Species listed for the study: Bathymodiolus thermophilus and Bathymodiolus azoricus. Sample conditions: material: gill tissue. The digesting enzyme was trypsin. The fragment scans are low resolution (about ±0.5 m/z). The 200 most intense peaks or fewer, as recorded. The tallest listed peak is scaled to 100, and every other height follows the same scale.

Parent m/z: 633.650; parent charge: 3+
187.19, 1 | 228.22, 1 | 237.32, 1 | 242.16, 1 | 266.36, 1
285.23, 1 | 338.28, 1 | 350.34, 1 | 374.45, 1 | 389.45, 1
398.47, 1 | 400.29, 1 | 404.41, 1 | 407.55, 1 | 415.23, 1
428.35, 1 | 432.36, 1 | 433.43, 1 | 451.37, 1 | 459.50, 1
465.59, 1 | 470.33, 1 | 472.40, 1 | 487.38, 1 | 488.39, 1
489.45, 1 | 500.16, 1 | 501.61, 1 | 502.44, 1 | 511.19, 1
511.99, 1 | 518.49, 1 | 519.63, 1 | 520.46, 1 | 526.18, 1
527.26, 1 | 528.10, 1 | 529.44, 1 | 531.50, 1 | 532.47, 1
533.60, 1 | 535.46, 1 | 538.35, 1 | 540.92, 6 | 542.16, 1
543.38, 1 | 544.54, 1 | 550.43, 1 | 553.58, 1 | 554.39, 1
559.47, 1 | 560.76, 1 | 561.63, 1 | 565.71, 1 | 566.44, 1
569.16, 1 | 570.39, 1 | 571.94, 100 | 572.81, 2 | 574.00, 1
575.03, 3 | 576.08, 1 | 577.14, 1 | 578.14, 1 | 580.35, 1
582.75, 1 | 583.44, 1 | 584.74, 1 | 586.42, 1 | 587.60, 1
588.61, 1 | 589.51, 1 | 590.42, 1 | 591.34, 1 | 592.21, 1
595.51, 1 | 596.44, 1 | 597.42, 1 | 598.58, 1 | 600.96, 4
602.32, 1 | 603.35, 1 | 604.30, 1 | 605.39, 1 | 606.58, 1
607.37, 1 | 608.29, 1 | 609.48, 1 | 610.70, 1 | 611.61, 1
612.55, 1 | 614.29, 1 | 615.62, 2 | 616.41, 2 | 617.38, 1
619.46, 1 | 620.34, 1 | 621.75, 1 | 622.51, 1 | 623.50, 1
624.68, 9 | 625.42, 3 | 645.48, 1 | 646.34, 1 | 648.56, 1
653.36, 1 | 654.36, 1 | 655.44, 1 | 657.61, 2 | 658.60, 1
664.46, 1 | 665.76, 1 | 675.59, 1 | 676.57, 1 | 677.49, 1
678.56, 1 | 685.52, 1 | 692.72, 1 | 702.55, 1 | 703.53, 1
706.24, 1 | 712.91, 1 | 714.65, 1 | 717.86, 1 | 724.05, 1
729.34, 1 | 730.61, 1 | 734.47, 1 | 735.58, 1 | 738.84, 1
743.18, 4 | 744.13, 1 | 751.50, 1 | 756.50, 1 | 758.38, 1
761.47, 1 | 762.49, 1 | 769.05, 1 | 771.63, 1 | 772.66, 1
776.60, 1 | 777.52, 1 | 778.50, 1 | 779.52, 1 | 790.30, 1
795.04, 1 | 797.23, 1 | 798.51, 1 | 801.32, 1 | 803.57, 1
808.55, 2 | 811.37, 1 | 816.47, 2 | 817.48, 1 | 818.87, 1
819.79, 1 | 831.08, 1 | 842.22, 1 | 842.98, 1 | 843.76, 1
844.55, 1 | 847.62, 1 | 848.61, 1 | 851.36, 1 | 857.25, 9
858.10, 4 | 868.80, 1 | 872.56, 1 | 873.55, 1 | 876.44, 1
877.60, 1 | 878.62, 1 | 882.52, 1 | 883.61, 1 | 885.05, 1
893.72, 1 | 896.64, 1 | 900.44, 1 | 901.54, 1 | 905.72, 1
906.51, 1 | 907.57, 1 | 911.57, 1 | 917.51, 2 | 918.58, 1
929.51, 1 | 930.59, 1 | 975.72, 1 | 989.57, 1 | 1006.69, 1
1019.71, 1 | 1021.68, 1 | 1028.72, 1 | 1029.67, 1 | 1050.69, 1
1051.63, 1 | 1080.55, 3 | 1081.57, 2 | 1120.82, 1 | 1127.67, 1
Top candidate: VSPMGNPAMPM(ox)KLPMGPK
How sure: 0.45
Alternative assignments: VSPMGNPAMPMKLPM(ox)GPK, 0.25; VSPMGNPAM(ox)PMKLPMGPK, 0.20
Positional isomers that this scan does not fully resolve.
Annotation (top candidate): {"571.94": "y16(3+)", "857.25": "y16(2+)", "743.18": "y14(2+)", "625.42": "y6-NH3"}